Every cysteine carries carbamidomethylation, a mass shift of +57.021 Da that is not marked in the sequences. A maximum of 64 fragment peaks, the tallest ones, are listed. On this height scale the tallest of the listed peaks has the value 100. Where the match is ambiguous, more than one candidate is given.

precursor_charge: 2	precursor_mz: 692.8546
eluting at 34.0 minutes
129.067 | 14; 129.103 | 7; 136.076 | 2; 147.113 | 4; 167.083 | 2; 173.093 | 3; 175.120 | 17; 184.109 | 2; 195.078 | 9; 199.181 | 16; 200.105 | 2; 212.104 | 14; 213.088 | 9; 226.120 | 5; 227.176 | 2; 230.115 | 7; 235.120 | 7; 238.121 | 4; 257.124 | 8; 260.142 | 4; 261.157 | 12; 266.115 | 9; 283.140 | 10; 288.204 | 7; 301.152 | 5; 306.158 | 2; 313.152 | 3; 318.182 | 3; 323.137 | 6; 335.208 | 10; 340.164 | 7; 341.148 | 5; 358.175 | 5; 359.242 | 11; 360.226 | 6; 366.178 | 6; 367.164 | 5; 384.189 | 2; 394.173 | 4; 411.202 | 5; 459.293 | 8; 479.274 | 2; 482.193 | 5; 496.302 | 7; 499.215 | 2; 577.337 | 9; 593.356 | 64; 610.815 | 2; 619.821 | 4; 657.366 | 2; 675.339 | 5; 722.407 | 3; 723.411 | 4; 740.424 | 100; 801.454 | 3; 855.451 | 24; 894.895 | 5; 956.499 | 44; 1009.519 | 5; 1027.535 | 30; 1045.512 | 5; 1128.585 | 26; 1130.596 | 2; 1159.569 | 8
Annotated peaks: 129.067: b2, 173.093: int. TA, 175.120: y1, 200.105: int. AQ, 212.104: int. QT-H2O, 230.115: int. QT, 235.120: int. PH, 257.124: b3, 283.140: int. AQT-H2O, 288.204: y2, 301.152: int. AQT, 306.158: int. PHA, 340.164: b4-H2O, 341.148: b4-NH3, 358.175: b4, 359.242: y3, 411.202: b5-H2O, 479.274: y4-NH3, 496.302: y4, 593.356: y5, 619.821: y11-H2O++, 740.424: y6, 855.451: y7, 956.499: y8, 1009.519: y9-H2O, 1027.535: y9, 1128.585: y10
Sequence: GAQTATDFPHAIR (confident, 99%)
Monoisotopic mass: 1383.6895 Da
Intensity explained: 69%
Bonds covered: 11 of 12
Protein's organism: Homo sapiens

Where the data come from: Origin (species): Homo sapiens. Tandem mass spectra were obtained by HCD.